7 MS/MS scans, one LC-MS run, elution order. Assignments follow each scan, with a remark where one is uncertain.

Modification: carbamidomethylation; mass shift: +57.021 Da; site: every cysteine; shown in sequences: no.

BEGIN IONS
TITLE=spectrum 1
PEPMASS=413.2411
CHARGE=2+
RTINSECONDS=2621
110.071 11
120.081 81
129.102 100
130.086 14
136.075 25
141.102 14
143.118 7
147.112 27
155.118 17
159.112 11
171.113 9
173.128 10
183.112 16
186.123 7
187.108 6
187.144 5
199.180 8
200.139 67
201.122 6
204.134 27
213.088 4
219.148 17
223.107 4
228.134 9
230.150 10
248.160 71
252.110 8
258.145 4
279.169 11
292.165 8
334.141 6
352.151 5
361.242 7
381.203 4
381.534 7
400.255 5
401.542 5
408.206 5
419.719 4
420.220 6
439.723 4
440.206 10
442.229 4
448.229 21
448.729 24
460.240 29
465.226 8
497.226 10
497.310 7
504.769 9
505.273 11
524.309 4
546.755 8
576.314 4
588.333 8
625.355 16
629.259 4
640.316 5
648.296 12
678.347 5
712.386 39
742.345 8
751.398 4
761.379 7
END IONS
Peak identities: y1 at 147.112; y2 at 248.160; y3 at 361.242; y4 at 524.309; y5 at 625.355; y6 at 712.386; b2 at 201.122; y1-H2O at 129.102; y1-NH3 at 130.086; y2-H2O at 230.150; b2-H2O at 183.112; a2 at 173.128; internal STY-H2O at 334.141; internal STY at 352.151; immonium Y at 136.075
First choice: ISTYITK
Reliability: high
Other contenders: none found
Molecular formula: C38H64N8O12
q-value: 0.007
Measured neutral mass: 824.468 Da
Residues the ladder does not order: none

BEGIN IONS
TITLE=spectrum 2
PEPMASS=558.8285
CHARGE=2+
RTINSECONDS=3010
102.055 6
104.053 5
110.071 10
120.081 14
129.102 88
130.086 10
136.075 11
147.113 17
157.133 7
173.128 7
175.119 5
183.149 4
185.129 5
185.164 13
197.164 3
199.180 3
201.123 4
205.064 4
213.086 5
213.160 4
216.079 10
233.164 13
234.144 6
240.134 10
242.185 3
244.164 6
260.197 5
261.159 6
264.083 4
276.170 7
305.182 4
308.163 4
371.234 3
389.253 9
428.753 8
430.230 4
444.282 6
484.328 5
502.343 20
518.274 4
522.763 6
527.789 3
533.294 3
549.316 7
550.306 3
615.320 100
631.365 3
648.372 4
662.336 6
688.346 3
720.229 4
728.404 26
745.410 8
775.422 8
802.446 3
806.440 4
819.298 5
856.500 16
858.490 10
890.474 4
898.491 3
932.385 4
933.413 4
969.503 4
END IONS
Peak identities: y1 at 175.119; y6 at 615.320; y6++ at 308.163; y7 at 728.404; y8 at 856.500; y8++ at 428.753; b2 at 261.159; b3 at 389.253; b4 at 502.343; b4-H2O at 484.328; a2 at 233.164; immonium F at 120.081
First choice: LFKIPTQGGR
Reliability: medium
Other contenders: none found
Measured neutral mass: 1115.642 Da

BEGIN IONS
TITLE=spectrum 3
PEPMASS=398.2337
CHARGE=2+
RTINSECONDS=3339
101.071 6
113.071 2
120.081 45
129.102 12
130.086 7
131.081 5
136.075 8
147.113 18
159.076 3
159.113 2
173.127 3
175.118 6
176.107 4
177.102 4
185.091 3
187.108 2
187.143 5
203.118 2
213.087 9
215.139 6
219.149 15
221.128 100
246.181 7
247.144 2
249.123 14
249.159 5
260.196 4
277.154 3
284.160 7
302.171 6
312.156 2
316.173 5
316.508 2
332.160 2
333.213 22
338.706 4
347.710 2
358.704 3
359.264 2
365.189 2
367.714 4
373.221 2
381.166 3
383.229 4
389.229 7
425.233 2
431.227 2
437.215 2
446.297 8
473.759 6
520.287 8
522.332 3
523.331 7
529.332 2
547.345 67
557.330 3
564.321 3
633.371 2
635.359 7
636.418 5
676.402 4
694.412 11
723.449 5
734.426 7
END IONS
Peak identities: y1 at 147.113; y2 at 246.181; y3 at 333.213; y4 at 446.297; y5 at 547.345; y6 at 694.412; y6++ at 347.710; b2 at 249.123; y1-H2O at 129.102; y1-NH3 at 130.086; y4-NH3++ at 215.139; y5-H2O at 529.332; y6-H2O at 676.402; y6-H2O++ at 338.706; b3-H2O at 332.160; a2 at 221.128; prec-H2O++ at 389.229; internal SV-CO at 159.113; internal SV at 187.108; internal TIS-H2O at 284.160; internal TIS at 302.171; immonium F at 120.081
First choice: TFTISVK
Reliability: fairly high
Other contenders: none found
Molecular formula: C37H62N8O11
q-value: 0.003
Measured neutral mass: 794.453 Da
Residues the ladder does not order: none

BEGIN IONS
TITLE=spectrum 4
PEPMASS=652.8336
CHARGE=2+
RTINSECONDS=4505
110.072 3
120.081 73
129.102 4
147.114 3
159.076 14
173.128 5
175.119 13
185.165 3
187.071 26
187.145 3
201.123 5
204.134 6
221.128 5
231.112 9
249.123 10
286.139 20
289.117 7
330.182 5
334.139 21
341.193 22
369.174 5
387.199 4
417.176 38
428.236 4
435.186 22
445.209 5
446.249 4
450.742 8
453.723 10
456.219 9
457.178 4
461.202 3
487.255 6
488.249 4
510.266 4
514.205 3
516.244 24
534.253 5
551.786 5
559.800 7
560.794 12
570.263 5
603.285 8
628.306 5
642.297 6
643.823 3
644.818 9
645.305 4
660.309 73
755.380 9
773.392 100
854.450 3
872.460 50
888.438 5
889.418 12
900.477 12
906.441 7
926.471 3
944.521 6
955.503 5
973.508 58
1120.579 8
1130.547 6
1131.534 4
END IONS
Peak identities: no assignments
First choice: not identified
Measured neutral mass: 1303.653 Da
Some peaks fit a peptide that may have been co-isolated: DAFTVLGFDHGK, 2+, precursor 653.82. Ions: y1 at 147.114; b2 at 187.071; y2 at 204.134; b3 at 334.139; y3 at 341.193; b4 at 435.186; y4 at 456.219; b5 at 534.253; y5 at 603.285; y6 at 660.309; y7 at 773.392; y8 at 872.460; y9 at 973.508; y10 at 1120.579

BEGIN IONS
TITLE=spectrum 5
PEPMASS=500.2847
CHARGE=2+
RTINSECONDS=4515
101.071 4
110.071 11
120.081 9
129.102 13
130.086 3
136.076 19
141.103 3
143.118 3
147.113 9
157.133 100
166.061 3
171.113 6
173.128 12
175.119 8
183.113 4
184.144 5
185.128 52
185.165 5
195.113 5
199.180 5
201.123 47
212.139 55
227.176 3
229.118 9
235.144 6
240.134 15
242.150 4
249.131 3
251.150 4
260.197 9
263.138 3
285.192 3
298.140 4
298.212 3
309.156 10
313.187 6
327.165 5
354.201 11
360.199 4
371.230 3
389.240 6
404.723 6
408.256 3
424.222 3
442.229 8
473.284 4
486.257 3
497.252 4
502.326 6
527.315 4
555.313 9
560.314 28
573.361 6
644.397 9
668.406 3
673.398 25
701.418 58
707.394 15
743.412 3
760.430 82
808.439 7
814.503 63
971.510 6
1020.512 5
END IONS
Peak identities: no assignments
First choice: no peptide assigned
Measured neutral mass: 998.555 Da
Some peaks fit a peptide that may have been co-isolated: AILGAALELK, 2+, precursor 499.81. Ions: y1 at 147.113; b2 at 185.128; y2 at 260.197; b3 at 298.212; y3 at 389.240; y4 at 502.326; y5 at 573.361; y6 at 644.397; y7 at 701.418; y8 at 814.503

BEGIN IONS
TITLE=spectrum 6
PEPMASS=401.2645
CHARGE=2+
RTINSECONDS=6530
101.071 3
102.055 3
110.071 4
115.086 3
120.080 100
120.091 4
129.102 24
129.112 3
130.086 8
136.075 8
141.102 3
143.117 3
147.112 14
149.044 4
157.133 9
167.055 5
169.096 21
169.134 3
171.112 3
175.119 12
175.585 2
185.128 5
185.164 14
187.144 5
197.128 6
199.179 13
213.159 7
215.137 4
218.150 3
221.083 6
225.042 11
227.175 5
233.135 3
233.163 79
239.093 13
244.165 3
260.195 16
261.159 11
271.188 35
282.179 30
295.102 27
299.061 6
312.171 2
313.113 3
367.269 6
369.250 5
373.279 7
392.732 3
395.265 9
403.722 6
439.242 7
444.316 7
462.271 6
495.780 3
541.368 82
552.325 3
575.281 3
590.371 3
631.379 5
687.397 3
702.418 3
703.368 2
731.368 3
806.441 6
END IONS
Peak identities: no assignments
First choice: unknown
Measured neutral mass: 800.514 Da

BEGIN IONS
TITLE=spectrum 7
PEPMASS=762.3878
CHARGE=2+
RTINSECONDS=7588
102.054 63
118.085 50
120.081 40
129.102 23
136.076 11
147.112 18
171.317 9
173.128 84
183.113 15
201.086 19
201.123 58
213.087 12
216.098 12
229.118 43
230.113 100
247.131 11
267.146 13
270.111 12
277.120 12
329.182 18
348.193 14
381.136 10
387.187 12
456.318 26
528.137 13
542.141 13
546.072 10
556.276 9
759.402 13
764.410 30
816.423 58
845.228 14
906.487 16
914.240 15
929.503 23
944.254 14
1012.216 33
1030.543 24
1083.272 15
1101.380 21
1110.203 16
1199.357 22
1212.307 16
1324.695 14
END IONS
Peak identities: no assignments
First choice: unassigned
Measured neutral mass: 1522.761 Da

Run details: Enzyme: trypsin. Spectra from Orbitrap Exploris 480, fragmentation method HCD.